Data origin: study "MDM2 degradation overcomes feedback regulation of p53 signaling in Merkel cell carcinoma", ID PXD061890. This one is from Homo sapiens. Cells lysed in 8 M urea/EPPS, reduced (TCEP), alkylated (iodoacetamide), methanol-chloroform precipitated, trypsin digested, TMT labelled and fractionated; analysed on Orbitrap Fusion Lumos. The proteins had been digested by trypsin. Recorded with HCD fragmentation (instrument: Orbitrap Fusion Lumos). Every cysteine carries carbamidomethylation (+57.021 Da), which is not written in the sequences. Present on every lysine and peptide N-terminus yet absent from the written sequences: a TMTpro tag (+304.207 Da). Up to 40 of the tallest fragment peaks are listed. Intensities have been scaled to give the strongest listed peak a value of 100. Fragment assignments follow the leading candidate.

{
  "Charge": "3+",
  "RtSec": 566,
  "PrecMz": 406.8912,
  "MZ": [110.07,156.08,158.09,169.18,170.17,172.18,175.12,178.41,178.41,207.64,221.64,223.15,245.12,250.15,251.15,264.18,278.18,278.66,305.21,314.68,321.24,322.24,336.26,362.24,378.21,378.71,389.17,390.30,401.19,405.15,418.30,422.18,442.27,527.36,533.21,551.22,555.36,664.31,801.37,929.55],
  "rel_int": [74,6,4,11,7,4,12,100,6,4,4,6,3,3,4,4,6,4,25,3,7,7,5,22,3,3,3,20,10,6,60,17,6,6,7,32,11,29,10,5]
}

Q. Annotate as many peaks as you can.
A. y1 +R (175.12), y3 +CS (422.18), y4 +E (551.22), y5 +L (664.31), y6 +H (801.37), y6^2 (401.19), b1 +L (418.30), b2 +H (555.36), b2^2 (278.18), y1-NH3 (158.09), y2-NH3 (245.12), y3-NH3 (405.15), y4-H2O (533.21), a1 (390.30), a2 (527.36), int HL-CO (223.15), int HL (251.15), Imm-H (110.07), intact tag (305.21)

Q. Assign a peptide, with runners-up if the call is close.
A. LHLECSR (high)

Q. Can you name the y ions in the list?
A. y1, y3, y4, y5 and y6.